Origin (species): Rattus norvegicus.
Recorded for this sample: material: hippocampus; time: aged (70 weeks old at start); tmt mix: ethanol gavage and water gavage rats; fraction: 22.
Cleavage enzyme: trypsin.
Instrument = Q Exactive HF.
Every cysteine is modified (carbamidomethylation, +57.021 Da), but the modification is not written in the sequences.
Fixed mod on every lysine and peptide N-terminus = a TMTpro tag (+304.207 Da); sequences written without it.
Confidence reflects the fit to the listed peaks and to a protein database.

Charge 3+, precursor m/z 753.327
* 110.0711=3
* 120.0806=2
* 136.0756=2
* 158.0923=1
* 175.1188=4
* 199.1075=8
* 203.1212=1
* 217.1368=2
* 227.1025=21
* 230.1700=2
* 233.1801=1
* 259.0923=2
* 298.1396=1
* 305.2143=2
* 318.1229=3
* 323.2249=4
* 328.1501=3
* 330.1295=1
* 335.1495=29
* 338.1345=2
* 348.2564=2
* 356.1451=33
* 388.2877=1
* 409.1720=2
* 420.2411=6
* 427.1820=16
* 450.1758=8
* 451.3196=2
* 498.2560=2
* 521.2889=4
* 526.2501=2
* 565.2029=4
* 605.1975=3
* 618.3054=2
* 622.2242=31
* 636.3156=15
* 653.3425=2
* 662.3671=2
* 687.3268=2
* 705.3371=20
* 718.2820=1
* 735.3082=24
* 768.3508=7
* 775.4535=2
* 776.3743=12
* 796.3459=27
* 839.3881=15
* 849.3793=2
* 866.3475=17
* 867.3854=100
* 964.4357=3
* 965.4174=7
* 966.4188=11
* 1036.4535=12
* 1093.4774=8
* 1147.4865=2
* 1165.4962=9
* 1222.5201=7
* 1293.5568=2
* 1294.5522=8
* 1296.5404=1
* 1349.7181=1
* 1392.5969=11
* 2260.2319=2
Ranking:
1. DTDCAPEEAVMIGDDCR, probability 0.99
Modified residues: only the fixed ones
Elemental formula: C83[13C]7H145N23[15N]2O36S3
Calculated mass: 2256.9622 Da
Bonds covered: 16 of 16
From protein: Haloacid dehalogenase-like hydrolase domain-containing protein 2 (Hdhd2, Q6AYR6)
Taxon: Rattus norvegicus
Order not shown by the fragments: none
Assignments:
- b5, 867.39
- internal-PEE, 356.15
- y5, 622.22
- y2, 335.15
- b4, 796.35
- y6, 735.31
- internal-PE, 227.10
- y7, 866.35
- internal-APEE, 427.18
- b3, 636.32
- a5, 839.39
- y9, 1036.45
- y10, 1165.50
- y3, 450.18
- internal-PE-CO, 199.11
- b7, 1093.48
- y8, 965.42
- b8, 1222.52
- a4, 768.35
- b1, 420.24
- y4, 565.20
- y1, 175.12
- b2, 521.29
- b6, 964.44
- y2-NH3, 318.12
- y5-NH3, 605.20
- b5-H2O, 849.38
- intact tag, 305.21
- internal-PEEAV, 526.25
- b9, 1293.56
- internal-EE, 259.09
- internal-PEE-H2O, 338.13
- y10-H2O, 1147.49
- b3-H2O, 618.31
- y6-NH3, 718.28
- internal-EEA, 330.13
- internal-APE, 298.14
- y1-NH3, 158.09